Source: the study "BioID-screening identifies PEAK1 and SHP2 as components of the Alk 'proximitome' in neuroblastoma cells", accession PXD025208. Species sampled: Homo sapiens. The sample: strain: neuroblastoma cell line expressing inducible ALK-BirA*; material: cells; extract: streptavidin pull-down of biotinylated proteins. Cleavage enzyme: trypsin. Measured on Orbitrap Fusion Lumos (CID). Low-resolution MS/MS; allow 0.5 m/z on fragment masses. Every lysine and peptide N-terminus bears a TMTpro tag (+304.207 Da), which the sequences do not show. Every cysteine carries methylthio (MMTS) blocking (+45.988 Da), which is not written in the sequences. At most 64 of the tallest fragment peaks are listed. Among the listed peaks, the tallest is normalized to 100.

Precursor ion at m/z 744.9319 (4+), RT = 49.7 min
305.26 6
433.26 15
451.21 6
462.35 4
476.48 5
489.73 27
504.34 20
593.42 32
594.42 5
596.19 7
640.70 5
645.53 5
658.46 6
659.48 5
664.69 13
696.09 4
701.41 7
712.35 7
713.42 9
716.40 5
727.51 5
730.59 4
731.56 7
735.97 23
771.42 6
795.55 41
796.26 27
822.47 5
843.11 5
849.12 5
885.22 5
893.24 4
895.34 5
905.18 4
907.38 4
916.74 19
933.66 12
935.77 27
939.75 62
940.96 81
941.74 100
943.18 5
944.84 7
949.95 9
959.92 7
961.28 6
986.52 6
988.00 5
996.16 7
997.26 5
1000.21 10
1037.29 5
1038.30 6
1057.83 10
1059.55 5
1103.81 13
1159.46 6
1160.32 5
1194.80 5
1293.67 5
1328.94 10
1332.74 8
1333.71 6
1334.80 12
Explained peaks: 451.21 y(1), 593.42 y(3), 822.47 y(5), 489.73 y(6)(2+), 696.09 y(10)(2+), 996.16 y(13)(2+), 664.69 y(13)(3+), 1103.81 y(15)(2+), 433.26 b(1), 504.34 b(2), 658.46 b(4), 771.42 b(5), 986.52 b(7), 1057.83 b(8), 1000.21 b(14)(2+), 795.55 b(17)(3+), 933.66 b(13)-18(2+), 476.48 a(2), 594.42 y(3) iso1
Best candidate: QAPGLSQAKPSLPDRNDAAK, almost certain
Modifications: only the fixed ones
Elemental formula: C111[13C]21H221N31[15N]6O39
Calculated mass: 2975.6974 Da
Bonds covered: 11 of 19
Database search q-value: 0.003
Neutral mass: 2975.698 Da